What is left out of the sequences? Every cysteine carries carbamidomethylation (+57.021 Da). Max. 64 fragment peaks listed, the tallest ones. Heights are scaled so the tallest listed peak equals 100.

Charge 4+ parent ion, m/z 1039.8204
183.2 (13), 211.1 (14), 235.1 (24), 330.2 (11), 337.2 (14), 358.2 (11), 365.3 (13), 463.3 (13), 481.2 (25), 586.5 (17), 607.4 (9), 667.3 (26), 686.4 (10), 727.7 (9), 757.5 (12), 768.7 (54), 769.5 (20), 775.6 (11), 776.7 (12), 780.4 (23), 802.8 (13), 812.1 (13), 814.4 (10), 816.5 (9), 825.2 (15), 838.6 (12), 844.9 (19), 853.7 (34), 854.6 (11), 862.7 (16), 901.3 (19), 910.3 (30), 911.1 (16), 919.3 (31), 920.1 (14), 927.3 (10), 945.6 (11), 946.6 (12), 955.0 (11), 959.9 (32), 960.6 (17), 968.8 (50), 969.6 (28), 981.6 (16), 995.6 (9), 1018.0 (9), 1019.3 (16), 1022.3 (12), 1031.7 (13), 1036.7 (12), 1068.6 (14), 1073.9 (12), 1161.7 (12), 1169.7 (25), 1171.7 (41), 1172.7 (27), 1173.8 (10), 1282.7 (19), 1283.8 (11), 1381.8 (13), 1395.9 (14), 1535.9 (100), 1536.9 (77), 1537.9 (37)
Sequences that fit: {"HPLAVASVPVVGGHSDVTIVPLFSQLPGPLPEEGELTQIR": "fairly high, 90%"}
Error: +3.8 ppm | Explained intensity: 45% | Backbone bonds with an ion: 13 of 39 | Protein: malate dehydrogenase (Tb10.61.0980, Q387X2) | Protein positions: 172-211 | Protein's organism: Trypanosoma brucei | Residues whose order the peaks leave open: H1-P2, L3-V8, P9-V17, P21-L22, F23-Q25, P27-G28, P29-L30, P31-E32, G34-R40
What each peak is:
183.2 13 ?
211.1 14 ?
235.1 24 b2
330.2 11 b3-H2O
337.2 14 ?
358.2 11 ?
365.3 13 ?
463.3 13 ?
481.2 25 ?
586.5 17 y10^2+
607.4 9 ?
667.3 26 ?
686.4 10 ?
727.7 9 ?
757.5 12 b8-H2O
768.7 54 y14^2+
769.5 20 ?
775.6 11 b8
776.7 12 ?
780.4 23 ?
802.8 13 ?
812.1 13 b17^2+
814.4 10 ?
816.5 9 y7
825.2 15 y15^2+
838.6 12 ?
844.9 19 ?
853.7 34 ?
854.6 11 ?
862.7 16 b18^2+
901.3 19 ?
910.3 30 ?
911.1 16 ?
919.3 31 b19^2+
920.1 14 ?
927.3 10 ?
945.6 11 y8
946.6 12 ?
955.0 11 ?
959.9 32 b20-H2O^2+
960.6 17 ?
968.8 50 b20^2+
969.6 28 ?
981.6 16 ?
995.6 9 ?
1018.0 9 ?
1019.3 16 ?
1022.3 12 ?
1031.7 13 ?
1036.7 12 ?
1068.6 14 ?
1073.9 12 b22^2+
1161.7 12 ?
1169.7 25 ?
1171.7 41 y10
1172.7 27 y10 isotope
1173.8 10 ?
1282.7 19 ?
1283.8 11 ?
1381.8 13 y12
1395.9 14 ?
1535.9 100 y14
1536.9 77 y14 isotope
1537.9 37 ?

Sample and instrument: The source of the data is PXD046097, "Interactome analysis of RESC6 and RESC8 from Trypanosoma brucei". In terms of species, the sample is from Trypanosoma brucei. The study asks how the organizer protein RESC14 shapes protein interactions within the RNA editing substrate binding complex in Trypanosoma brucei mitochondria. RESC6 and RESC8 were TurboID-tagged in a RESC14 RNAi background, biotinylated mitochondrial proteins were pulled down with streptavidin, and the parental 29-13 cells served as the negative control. Proteins were cut into peptides with trypsin. Spectra were recorded on Orbitrap Fusion Lumos using HCD fragmentation. MS2 resolution: low (0.5 m/z tolerance).